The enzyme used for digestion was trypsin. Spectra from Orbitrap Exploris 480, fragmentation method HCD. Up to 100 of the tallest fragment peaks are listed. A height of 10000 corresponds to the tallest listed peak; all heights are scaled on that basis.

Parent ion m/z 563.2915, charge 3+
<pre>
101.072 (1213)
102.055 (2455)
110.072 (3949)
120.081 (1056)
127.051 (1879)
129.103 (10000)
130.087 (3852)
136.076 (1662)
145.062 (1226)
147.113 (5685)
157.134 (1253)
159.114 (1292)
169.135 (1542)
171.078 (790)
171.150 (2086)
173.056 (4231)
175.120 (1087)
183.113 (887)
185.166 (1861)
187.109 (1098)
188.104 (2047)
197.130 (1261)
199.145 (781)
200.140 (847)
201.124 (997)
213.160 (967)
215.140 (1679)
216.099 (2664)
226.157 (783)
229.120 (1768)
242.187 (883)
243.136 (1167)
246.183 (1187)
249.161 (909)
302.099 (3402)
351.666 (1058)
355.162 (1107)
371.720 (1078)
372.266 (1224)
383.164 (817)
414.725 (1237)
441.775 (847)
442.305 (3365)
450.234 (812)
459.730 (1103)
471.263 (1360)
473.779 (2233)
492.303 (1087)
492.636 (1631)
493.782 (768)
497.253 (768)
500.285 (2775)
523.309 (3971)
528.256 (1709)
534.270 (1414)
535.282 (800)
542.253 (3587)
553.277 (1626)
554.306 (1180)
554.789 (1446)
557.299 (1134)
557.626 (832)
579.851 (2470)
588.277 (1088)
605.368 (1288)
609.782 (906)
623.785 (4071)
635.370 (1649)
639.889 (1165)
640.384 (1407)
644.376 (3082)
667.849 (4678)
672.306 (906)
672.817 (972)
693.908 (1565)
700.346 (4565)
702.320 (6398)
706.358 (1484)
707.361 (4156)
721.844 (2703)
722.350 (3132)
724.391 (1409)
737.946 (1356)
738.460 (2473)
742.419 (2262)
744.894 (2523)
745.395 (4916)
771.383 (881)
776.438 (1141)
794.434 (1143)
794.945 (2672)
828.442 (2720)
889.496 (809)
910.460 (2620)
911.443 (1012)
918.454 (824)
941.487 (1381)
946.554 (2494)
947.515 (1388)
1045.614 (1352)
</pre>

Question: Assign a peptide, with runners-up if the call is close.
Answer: TTNRDNPFHYPVVK
Certainty: confident

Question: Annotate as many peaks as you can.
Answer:
147.113	y1
246.183	y2
442.305	y4
605.368	y5
742.419	y6
371.720	y6²⁺
889.496	y7
493.782	y8²⁺
588.277	b5
702.320	b6
351.666	b6²⁺
542.253	b9²⁺
623.785	b10²⁺
672.306	b11²⁺
721.844	b12²⁺
771.383	b13²⁺
129.103	y1-H2O
130.087	y1-NH3
497.253	HYPV internal
110.072	imm(H)
120.081	imm(F)
136.076	imm(Y)
722.350	b12²⁺ 13C

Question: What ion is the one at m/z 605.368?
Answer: That peak, m/z 605.368, is y5: the last 5 residues (YPVVK), charge 1+.

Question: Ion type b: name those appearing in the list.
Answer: b5, b6, b9, b10, b11, b12 and b13.

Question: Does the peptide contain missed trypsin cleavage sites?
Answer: 1 missed, following R4.